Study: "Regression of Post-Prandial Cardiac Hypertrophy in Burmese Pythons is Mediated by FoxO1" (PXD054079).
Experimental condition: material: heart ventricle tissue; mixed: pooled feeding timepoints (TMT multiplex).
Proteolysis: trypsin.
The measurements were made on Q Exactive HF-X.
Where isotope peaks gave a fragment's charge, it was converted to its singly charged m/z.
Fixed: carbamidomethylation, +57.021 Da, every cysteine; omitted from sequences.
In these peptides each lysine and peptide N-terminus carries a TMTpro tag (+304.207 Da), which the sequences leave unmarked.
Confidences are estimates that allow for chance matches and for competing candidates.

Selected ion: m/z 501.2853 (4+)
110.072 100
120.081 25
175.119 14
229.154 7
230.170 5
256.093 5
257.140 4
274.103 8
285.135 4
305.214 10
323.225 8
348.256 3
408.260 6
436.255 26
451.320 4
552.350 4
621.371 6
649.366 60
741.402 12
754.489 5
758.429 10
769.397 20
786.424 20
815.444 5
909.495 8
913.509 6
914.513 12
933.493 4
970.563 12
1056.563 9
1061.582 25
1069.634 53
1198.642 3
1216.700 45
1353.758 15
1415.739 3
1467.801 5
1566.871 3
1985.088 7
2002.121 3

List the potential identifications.
MVNHFVSEFKR [firm, 99%]

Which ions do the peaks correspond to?
  110.072 imm H
  120.081 imm F
  175.119 y1
  257.140 internal HF-CO
  285.135 internal HF
  305.214 intact tag
  408.260 a1
  436.255 b1
  621.371 a3
  649.366 b3
  754.489 y3
  758.429 a4
  769.397 b4-NH3
  786.424 b4
  914.513 b10 2+
  933.493 b5
  970.563 y5
  1069.634 y6
  1216.700 y7
  1353.758 y8
  1467.801 y9
  1566.871 y10
  2002.121 prec

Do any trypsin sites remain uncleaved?
1; cleavage was missed after K10.

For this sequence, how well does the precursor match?
Taking 501.2852 as the calculated m/z, the error equals +0.3 ppm.